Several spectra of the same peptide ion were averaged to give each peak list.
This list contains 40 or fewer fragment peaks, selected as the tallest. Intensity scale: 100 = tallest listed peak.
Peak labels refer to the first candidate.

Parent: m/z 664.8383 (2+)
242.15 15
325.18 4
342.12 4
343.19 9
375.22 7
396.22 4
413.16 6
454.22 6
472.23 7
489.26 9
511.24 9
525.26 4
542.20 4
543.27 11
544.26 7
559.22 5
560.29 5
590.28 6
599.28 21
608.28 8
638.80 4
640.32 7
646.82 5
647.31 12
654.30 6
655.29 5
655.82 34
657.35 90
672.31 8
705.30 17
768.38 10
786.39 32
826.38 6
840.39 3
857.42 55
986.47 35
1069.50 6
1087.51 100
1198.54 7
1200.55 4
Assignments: 375.22 = y(3) | 489.26 = y(4) | 560.29 = y(5) | 657.35 = y(6) | 786.39 = y(7) | 857.42 = y(8) | 986.47 = y(9) | 1087.51 = y(10) | 544.26 = y(10) 2+ | 608.28 = y(11) 2+ | 242.15 = b(2) | 343.19 = b(3) | 472.23 = b(4) | 543.27 = b(5) | 672.31 = b(6) | 840.39 = b(8) | 640.32 = y(6)-NH3 | 768.38 = y(7)-H2O | 1069.50 = y(10)-H2O | 1198.54 = y(11)-NH3 | 599.28 = y(11)-H2O 2+ | 325.18 = b(3)-H2O | 454.22 = b(4)-H2O | 525.26 = b(5)-H2O | 654.30 = b(6)-H2O | 655.29 = b(6)-NH3 | 655.82 = parent-H2O 2+ | 396.22 = internal-PANL | 511.24 = internal-PANLD
Possible peptides:
1. LQTEAEPANLDK (confidence 0.99)
Mods: none
Elemental formula: C56H93N15O22
Protein's organism: Zea mays

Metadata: The biological source of the sample is Zea mays. For these spectra the fragmentation method was CID.